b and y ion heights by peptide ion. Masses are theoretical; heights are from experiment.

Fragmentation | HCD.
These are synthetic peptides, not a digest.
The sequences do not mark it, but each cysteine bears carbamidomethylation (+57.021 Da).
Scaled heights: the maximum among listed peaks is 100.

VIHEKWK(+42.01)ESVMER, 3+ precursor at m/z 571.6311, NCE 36
175.12 / 46% = y1+
213.16 / 8% = b2+
240.13 / 28% = b4++
304.16 / 9% = y2+
350.22 / 20% = b3+
435.20 / 36% = y3+
479.26 / 8% = b4+
534.27 / 27% = y4+
553.77 / 6% = y8++
617.82 / 29% = y9++
621.30 / 100% = y5+
682.34 / 28% = y10++
750.35 / 92% = y6+
750.87 / 77% = y11++
920.45 / 75% = y7+
1106.53 / 68% = y8+
1234.62 / 41% = y9+
1363.67 / 19% = y10+

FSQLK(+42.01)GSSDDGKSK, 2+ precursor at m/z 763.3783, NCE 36
147.11 / 4% = y1+
234.14 / 18% = y2+
235.11 / 9% = b2+
362.24 / 4% = y3+
363.17 / 24% = b3+
419.26 / 40% = y4+
476.25 / 12% = b4+
525.76 / 3% = y10++
534.29 / 20% = y5+
649.32 / 4% = y6+
736.35 / 11% = y7+
823.38 / 14% = y8+
880.40 / 100% = y9+
1050.51 / 60% = y10+
1163.59 / 27% = y11+

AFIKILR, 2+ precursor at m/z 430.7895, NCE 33
175.12 / 25% = y1+
219.11 / 29% = b2+
265.19 / 4% = y4++
288.20 / 10% = y2+
321.74 / 9% = y5++
332.20 / 1% = b3+
395.27 / 16% = y6++
401.29 / 41% = y3+
529.38 / 100% = y4+
573.38 / 2% = b5+
642.47 / 69% = y5+
789.53 / 7% = y6+

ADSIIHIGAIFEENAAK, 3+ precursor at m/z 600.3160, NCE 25
147.11 / 2% = y1+
187.07 / 23% = b2+
218.15 / 2% = y2+
274.10 / 6% = b3+
289.19 / 2% = y3+
387.19 / 3% = b4+
403.23 / 5% = y4+
404.70 / 31% = y7++
439.74 / 5% = b9++
461.24 / 6% = y8++
496.28 / 4% = b10++
532.27 / 17% = y5+
569.82 / 2% = b11++
637.33 / 4% = b6+
650.34 / 14% = y12++
661.32 / 43% = y6+
706.88 / 29% = y13++
750.41 / 4% = b7+
763.42 / 11% = y14++
806.94 / 100% = y15++
807.44 / 71% = b8+
808.38 / 69% = y7+
864.45 / 26% = y16++
878.47 / 42% = b9+
921.47 / 6% = y8+
991.56 / 26% = b10+
1049.53 / 13% = y10+
1138.63 / 2% = b11+
1162.61 / 6% = y11+

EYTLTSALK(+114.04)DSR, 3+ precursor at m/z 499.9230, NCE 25
175.12 / 2% = y1+
262.15 / 29% = y2+
293.11 / 6% = b2+
310.16 / 25% = y4++
366.70 / 28% = y5++
377.18 / 30% = y3+
394.16 / 2% = b3+
402.22 / 19% = y6++
445.74 / 37% = y7++
496.26 / 100% = y8++
552.80 / 31% = y9++
603.33 / 27% = y10++
619.32 / 26% = y4+
684.86 / 2% = y11++
732.40 / 13% = y5+
803.44 / 8% = y6+
890.47 / 10% = y7+
991.52 / 9% = y8+

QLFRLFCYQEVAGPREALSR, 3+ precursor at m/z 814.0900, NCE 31
175.12 / 71% = y1+
242.15 / 18% = b2+
262.15 / 8% = y2+
375.24 / 6% = y3+
389.22 / 6% = b3+
414.74 / 6% = y7++
443.25 / 10% = y8++
446.27 / 28% = y4+
478.77 / 10% = y9++
483.25 / 5% = b7++
528.30 / 100% = y10++
545.32 / 11% = b4+
564.79 / 10% = b8++
575.31 / 10% = y5+
628.82 / 10% = b9++
658.40 / 4% = b5+
693.34 / 29% = b10++
738.38 / 17% = y13++
742.87 / 5% = b11++
805.47 / 16% = b6+
818.40 / 29% = y14++
891.93 / 54% = y15++
933.48 / 6% = b15++
948.48 / 65% = y16++
965.50 / 14% = b7+
998.00 / 13% = b16++
1033.52 / 6% = b17++
1090.06 / 12% = b18++
1128.57 / 19% = b8+
1133.58 / 44% = b19++
1256.62 / 9% = b9+
1385.67 / 36% = b10+
1555.77 / 4% = b12+
1612.79 / 4% = b13+

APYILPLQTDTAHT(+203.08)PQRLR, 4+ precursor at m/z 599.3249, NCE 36
169.10 / 37% = b2+
175.12 / 17% = y1+
288.20 / 2% = y2+
332.16 / 39% = b3+
335.21 / 2% = y5++
445.24 / 30% = b4+
555.80 / 7% = y7++
558.33 / 50% = b5+
591.32 / 9% = y8++
612.99 / 16% = y14+++
641.85 / 57% = y9++
650.68 / 2% = y15+++
655.38 / 15% = b6+
669.42 / 9% = y5+
699.36 / 30% = y10++
749.88 / 100% = y11++
768.47 / 10% = b7+
813.91 / 63% = y12++
870.46 / 31% = y13++
918.98 / 63% = y14++
975.52 / 11% = y15++

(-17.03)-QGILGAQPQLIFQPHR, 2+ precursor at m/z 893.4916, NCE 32
175.12 / 11% = y1+
282.14 / 4% = b3+
312.18 / 2% = y2+
395.23 / 27% = b4+
409.23 / 41% = y3+
452.25 / 78% = b5+
523.29 / 25% = b6+
537.29 / 10% = y4+
568.32 / 13% = y9++
651.35 / 4% = b7+
684.36 / 26% = y5+
797.44 / 19% = y6+
910.53 / 11% = y7+
989.54 / 2% = b10+
1038.58 / 5% = y8+
1135.64 / 100% = y9+
1263.70 / 11% = y10+
1334.73 / 3% = y11+
1391.75 / 7% = y12+